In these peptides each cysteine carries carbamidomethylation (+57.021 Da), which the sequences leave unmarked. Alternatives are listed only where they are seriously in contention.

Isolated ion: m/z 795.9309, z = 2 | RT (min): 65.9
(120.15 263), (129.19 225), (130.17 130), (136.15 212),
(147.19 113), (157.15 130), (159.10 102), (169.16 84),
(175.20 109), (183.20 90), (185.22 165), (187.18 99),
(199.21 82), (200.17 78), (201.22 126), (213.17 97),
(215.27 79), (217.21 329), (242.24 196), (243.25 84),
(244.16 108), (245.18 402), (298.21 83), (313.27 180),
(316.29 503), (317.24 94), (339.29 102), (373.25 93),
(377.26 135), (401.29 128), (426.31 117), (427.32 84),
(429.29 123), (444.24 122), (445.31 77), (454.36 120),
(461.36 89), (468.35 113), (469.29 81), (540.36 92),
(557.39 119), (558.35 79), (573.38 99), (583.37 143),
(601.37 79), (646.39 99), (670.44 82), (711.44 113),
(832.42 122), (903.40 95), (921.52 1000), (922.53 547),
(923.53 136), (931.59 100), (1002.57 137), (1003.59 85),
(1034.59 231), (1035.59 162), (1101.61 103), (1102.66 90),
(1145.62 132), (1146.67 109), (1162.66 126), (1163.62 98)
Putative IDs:
#1 MLAIQIPLQDFSSK - near certain, 99%
Mods: none | Monoisotopic mass: 1589.8487 Da | Share of listed intensity explained: 55% | From protein: Prickle-like protein 3 (A0A913XBK8) | Protein positions: 139-152 | Species: Exaiptasia diaphana | Neutral mass: 1589.847 Da
Matched peaks:
147.19  y1
468.35  y4
583.37  y5
711.44  y6
921.52  y8
461.36  y8^2
1034.59  y9
1162.66  y10
245.18  b2
316.29  b3
429.29  b4
557.39  b5
670.44  b6
129.19  y1-H2O
1145.62  y10-NH3
298.21  b3-H2O
540.36  b5-NH3
217.21  a2
401.29  a4
120.15  imm F
922.53  y8 M+1
1035.59  y9 M+1
1146.67  y10-NH3 M+1
1163.62  y10 M+1

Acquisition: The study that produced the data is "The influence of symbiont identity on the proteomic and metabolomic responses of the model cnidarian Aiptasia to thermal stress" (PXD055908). The sample under study is from Exaiptasia diaphana. Recorded for this sample: material: host tissue fraction (symbionts removed). The proteins underwent trypsin digestion. Spectra were recorded on Orbitrap Fusion Lumos using HCD fragmentation. Fragment tolerance: 0.5 m/z.